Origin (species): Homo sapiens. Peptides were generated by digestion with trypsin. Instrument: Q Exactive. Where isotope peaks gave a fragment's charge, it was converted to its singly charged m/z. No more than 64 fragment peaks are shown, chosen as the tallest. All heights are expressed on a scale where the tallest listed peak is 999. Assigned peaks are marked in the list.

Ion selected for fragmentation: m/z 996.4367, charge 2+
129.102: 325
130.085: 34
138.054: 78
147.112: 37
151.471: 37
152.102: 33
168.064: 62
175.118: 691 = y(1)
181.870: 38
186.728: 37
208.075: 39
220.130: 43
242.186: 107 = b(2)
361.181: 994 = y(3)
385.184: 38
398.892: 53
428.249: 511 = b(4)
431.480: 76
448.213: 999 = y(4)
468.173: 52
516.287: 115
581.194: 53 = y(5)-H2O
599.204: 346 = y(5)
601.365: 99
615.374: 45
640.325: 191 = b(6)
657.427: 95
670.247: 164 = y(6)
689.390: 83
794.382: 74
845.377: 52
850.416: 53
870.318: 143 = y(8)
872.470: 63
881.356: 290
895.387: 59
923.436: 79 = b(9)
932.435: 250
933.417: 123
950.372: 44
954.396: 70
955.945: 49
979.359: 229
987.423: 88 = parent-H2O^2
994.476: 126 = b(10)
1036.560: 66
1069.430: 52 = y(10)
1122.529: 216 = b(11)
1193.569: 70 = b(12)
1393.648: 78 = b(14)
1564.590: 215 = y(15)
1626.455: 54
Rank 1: IKADPDGPEAQAEAC[Trioxidation]SGER, 0.90
PTMs: trioxidation on C15
Molecular formula: C78H126N24O35S
Theoretical neutral mass: 1990.8538 Da
Precursor mass error: +2.5 ppm
Intensity explained: 64%
Protein: H/ACA ribonucleoprotein complex subunit 2 (NHP2, Q9NX24)
Taxon: Homo sapiens
Measured neutral mass: 1990.859 Da
Order not fixed by the main ion series: I1-K2, A3-D4, P5-D6, G7-E9, G17-E18